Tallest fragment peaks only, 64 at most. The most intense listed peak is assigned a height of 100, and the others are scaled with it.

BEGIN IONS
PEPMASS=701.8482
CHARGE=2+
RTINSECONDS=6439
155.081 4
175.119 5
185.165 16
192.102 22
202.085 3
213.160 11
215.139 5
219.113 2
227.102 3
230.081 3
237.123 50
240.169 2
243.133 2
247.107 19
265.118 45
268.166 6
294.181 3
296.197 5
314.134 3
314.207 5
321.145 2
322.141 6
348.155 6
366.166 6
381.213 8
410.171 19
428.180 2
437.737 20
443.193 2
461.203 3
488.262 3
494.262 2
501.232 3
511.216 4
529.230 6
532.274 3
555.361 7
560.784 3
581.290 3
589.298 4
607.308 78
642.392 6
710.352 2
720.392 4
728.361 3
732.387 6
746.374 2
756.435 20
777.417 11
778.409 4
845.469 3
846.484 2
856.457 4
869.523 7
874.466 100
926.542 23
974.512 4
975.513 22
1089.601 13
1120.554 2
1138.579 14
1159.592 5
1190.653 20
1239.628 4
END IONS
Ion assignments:
m/z 294.181: y2+ +FK
m/z 381.213: y3+ +S
m/z 607.308: y5+ +PE
m/z 720.392: y6+ +I
m/z 777.417: y7+ +G
m/z 874.466: y8+ +P
m/z 437.737: y8++
m/z 975.513: y9+ +T
m/z 488.262: y9++
m/z 1138.579: y10+ +Y
m/z 1239.628: y11+ +T
m/z 265.118: b2+ +YT
m/z 428.180: b3+ +Y
m/z 529.230: b4+ +T
m/z 589.298: y5-H2O+
m/z 856.457: y8-H2O+
m/z 560.784: y10-H2O++
m/z 247.107: b2-H2O+
m/z 410.171: b3-H2O+
m/z 511.216: b4-H2O+
m/z 237.123: a2+
m/z 501.232: a4+
m/z 155.081: internal PG
m/z 227.102: internal PE
m/z 268.166: internal PGI
m/z 314.134: internal PES
m/z 348.155: internal TYT-H2O
m/z 366.166: internal TYT
m/z 461.203: internal PESF
m/z 494.262: internal PGIPE
m/z 581.290: internal PGIPES
Suggested sequence: YTYTPGIPESFK
Assignment confidence: high
Chemical formula: C67H95N13O20
Monoisotopic mass: 1401.6816 Da
Explained intensity: 67%
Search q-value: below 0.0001
Order not fixed by the main ion series: P8-E9, F11-K12

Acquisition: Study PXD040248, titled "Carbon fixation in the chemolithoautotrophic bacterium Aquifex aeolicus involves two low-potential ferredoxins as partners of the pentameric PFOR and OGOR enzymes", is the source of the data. Sample source (organism): Aquifex aeolicus. Sample details: strain: VF5; material: cells; medium: SME mineral medium with thiosulfate under H2/CO2; time: late exponential phase; extract: total protein extract (5% SDS), S-Trap digestion. The peptides result from digestion with trypsin. For these measurements the instrument was Q Exactive and fragmentation was done by HCD.